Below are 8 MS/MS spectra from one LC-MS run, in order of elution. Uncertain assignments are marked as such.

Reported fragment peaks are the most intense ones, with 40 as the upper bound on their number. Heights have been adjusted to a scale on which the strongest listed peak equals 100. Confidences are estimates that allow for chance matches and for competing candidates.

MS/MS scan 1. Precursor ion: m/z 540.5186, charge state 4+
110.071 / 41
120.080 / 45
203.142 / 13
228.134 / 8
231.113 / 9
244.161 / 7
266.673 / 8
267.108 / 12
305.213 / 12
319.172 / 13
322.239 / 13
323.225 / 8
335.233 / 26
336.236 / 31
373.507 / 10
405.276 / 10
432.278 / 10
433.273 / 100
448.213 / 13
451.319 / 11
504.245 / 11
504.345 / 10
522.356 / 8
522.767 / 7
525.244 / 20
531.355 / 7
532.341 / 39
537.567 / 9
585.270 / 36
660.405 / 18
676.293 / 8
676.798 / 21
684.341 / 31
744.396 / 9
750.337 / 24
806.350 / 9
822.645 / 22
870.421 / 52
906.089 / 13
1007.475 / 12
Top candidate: (+304.21)-QVQFSEEHWVHESGR (confident)
Chemical formula: C89[13C]7H140N26[15N]2O29
Order taken from the database: S5-E7, S13-R15
Marked peaks:
imm H 110.07
imm F 120.08
VQ internal 228.13
EH internal 267.11
whole tag 305.21
y3 319.17
a1 405.28
b1 433.27
y4 448.21
y8++ 504.25
a2 504.35
b2 532.34
y5 585.27
b3 660.41
y11++ 676.80
y6 684.34
y12++ 750.34
y7 870.42
y8 1007.48

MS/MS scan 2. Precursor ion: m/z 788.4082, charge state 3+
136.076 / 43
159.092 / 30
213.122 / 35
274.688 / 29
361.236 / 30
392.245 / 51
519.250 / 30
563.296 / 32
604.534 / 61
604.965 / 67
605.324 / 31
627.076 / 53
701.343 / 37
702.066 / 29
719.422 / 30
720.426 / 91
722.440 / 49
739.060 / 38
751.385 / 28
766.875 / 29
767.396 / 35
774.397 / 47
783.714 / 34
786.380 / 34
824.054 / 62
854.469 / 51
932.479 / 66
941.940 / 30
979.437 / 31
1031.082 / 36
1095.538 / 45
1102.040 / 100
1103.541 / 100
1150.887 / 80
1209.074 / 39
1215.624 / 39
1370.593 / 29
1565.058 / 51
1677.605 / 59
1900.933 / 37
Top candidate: not identified

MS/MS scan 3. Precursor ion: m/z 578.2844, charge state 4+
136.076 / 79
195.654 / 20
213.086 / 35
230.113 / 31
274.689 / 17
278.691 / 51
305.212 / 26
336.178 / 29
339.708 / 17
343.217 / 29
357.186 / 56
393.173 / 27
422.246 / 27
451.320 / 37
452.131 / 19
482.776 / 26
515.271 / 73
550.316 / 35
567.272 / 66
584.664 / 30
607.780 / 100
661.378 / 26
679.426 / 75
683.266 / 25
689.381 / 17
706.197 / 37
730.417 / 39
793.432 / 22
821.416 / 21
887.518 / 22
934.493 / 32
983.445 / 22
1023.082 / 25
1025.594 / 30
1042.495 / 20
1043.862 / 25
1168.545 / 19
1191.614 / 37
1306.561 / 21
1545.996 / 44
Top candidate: (+304.21)-LNEC(+57.02)LQEVYEPDWPGR selected as M+1 (possible)
Marked peaks:
imm Y 136.08
whole tag 305.21
y4 515.27
b3 661.38
b4 821.42
b5 934.49
b7 1191.61

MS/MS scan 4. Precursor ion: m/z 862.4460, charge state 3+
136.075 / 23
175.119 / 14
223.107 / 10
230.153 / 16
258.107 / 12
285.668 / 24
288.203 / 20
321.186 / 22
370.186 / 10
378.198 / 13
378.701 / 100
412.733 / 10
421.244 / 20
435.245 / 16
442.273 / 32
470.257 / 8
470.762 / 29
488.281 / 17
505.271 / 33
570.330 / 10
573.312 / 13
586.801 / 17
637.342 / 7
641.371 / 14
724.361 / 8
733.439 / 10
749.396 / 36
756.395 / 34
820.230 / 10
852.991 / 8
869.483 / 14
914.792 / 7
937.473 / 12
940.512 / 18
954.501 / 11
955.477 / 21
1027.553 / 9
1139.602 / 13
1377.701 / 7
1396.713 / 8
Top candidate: (+304.21)-HQADIASYQEAIQQLD(-18.01)AELR (likely); alternatively (+304.21)-HQADIAS(-18.01)YQEAIQQLDAELR (unlikely)
Positional isomers that this scan does not fully resolve.
Marked peaks, taking the likeliest candidate:
imm Y 136.08
y1 175.12
QE internal 258.11
b2++ 285.67
y2 288.20
b3++ 321.19
b4-NH3++ 370.19
b4++ 378.70
b5++ 435.25
b1 442.27
b6++ 470.76
y4 488.28
b7-H2O++ 505.27
b2 570.33
b8-H2O++ 586.80
b3 641.37
b10++ 724.36
b4 756.40
b5 869.48
y8-NH3 937.47
b6 940.51
y8 954.50
b7 1027.55
y12-H2O 1377.70

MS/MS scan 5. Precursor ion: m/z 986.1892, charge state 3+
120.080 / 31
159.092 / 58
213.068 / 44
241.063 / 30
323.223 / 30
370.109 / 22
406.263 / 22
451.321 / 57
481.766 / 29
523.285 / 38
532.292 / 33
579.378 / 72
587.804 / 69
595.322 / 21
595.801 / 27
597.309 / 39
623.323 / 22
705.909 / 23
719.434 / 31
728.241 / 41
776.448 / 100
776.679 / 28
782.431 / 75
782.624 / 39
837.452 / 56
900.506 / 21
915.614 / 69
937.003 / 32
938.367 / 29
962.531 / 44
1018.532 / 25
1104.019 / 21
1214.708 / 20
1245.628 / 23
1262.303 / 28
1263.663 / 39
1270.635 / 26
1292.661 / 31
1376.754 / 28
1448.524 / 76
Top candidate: (+304.21)-TQLEWTEAILEDEQ(+0.98)TQRQK(+304.21) selected as M+1 (possible); alternatively (+304.21)-TQLEWTEAILEDEQTQ(+0.98)RQK(+304.21) selected as M+1 (unlikely)
Marked peaks, taking the likeliest candidate:
imm W 159.09
b1 406.26
y1 451.32
y2 579.38
b4 776.45
b5 962.53
b8 1263.66
b9 1376.75

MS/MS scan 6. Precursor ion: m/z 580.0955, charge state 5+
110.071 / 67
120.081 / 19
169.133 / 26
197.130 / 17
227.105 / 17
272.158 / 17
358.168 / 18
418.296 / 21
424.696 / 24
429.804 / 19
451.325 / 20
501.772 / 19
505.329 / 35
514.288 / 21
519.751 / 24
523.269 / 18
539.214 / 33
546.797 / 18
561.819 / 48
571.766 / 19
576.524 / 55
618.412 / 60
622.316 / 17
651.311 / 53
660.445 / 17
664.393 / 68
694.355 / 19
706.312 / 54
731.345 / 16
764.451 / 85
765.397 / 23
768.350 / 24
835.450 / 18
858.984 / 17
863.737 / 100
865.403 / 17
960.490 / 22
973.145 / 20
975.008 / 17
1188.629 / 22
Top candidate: (+304.21)-LSLESEGAGEGAAASPELSALEEAFR selected as M+1 (possible)
Marked peaks:
imm F 120.08
b1 418.30
b2 505.33
b3 618.41
y11-H2O++ 622.32
y5 651.31

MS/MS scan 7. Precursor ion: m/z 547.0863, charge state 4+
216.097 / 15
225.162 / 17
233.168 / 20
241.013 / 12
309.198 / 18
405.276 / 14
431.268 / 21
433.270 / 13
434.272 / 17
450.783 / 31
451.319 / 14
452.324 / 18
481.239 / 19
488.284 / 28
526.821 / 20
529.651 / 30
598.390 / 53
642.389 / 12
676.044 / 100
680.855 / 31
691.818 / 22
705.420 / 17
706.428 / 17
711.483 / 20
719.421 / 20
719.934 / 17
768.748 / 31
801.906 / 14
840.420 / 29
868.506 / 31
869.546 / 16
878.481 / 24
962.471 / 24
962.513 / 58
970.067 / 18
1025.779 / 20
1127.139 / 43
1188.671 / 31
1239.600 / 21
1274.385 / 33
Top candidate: (+304.21)-QIASLTGLVQSALFK(+304.21) selected as M+1 (likely)
Marked peaks:
a1 405.28
b1 433.27
y1 451.32
y2 598.39
y3 711.48
y5 869.55

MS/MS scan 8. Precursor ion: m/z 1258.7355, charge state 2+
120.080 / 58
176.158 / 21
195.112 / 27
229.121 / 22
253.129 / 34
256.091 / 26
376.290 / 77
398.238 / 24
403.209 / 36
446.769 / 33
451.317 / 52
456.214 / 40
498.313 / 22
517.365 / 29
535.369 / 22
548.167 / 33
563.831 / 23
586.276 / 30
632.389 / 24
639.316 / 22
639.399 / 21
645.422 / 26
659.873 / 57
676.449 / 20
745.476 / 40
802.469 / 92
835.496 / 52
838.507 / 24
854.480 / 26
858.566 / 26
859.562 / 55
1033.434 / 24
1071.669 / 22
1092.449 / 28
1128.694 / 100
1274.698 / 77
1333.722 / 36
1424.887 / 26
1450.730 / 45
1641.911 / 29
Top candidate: (+304.21)-VLDLIVNGISINSAYTSK(+304.21) selected as M+1 (confident)
Chemical formula: C101[13C]14H193N23[15N]4O34
Order taken from the database: V1-L2, V6-N7, S10-A14, T16-S17
Marked peaks:
a1 376.29
y1 451.32
b2 517.37
b3 632.39
y3 639.40
b4 745.48
y4 802.47
b5 858.57
b5 13C 859.56
b7 1071.67
b8 1128.69
y9 1274.70
b11-NH3 1424.89

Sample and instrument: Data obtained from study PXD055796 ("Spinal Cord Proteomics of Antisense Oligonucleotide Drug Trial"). The specimen is from Homo sapiens. Conditions of this sample: run type: fraction series; material: spinal cord tissue; extract: high-pH reversed-phase peptide fraction; fraction: 56. Proteins were digested with trypsin. The fragmentation method was HCD, and the measurements were made on Orbitrap Astral.